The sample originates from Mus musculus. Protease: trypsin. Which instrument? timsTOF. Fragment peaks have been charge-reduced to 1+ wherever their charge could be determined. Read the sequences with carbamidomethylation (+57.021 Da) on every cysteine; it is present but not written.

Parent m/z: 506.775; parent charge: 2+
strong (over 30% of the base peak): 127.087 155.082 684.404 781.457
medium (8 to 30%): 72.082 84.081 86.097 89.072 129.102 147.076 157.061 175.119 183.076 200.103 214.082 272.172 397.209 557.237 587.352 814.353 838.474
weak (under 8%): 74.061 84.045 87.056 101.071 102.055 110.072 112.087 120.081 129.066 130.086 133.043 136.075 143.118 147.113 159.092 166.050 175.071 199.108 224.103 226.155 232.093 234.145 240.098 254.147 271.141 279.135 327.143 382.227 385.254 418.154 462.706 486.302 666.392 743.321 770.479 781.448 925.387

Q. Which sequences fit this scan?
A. SSGPPTTIPR - near certain, 99%

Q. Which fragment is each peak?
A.
74.061	T immonium
86.097	L/I immonium
112.087	R-NH3 immonium
127.087	internal-GP-CO
147.076	a2
155.082	internal-GP
157.061	b2-H2O
175.071	b2
175.119	y1
199.108	internal-PT
214.082	b3-H2O
232.093	b3
272.172	y2
382.227	y7-H2O++
385.254	y3
397.209	internal-PPTT
486.302	y4
587.352	y5
666.392	y6-H2O
684.404	y6
781.457	y7
838.474	y8